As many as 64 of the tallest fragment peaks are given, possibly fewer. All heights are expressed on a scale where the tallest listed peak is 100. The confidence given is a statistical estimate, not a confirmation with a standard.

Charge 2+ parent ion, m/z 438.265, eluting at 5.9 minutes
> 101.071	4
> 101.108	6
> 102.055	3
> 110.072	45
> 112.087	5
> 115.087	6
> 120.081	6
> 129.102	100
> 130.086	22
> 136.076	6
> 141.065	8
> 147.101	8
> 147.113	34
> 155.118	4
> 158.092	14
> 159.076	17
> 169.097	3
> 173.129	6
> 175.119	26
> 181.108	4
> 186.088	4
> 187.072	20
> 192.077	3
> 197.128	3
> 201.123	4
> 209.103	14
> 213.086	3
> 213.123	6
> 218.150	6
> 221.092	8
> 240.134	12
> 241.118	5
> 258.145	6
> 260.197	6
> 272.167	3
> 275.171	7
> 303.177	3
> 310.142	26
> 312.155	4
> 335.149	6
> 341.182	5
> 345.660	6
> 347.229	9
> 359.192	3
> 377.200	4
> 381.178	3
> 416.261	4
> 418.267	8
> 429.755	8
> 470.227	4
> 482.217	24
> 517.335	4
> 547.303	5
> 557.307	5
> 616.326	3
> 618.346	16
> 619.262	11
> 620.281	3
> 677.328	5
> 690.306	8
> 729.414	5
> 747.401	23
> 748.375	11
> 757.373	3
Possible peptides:
1. KETVASLK (confidence 99%)
PTMs: none
Formula: C38H70N10O13
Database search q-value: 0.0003
Source protein: Ion transport domain-containing protein (CHLRE_09g390578v5, A0A2K3DE40)
Location: 1315-1322
Taxon: Chlamydomonas reinhardtii
Measured neutral mass: 874.515 Da
Residues the ladder does not order: K1-E2
Peak identities:
a1	101.11
E immonium	102.06
y1-H2O	129.10
y1-NH3	130.09
y1	147.11
y4-NH3++	201.12
b2-H2O	240.13
b2-NH3	241.12
b2	258.15
y2	260.20
b3-H2O	341.18
y3	347.23
b3	359.19
y4	418.27
precursor-NH3++	429.76
y5	517.34
b6	616.33
b7	729.41

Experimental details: Sample origin: Chlamydomonas reinhardtii. The sample: strain: 21gr (CC-1690, mt+); genotype: wild type; material: cilia. The protease here was trypsin. Acquisition details: instrument Q Exactive HF, fragmentation HCD.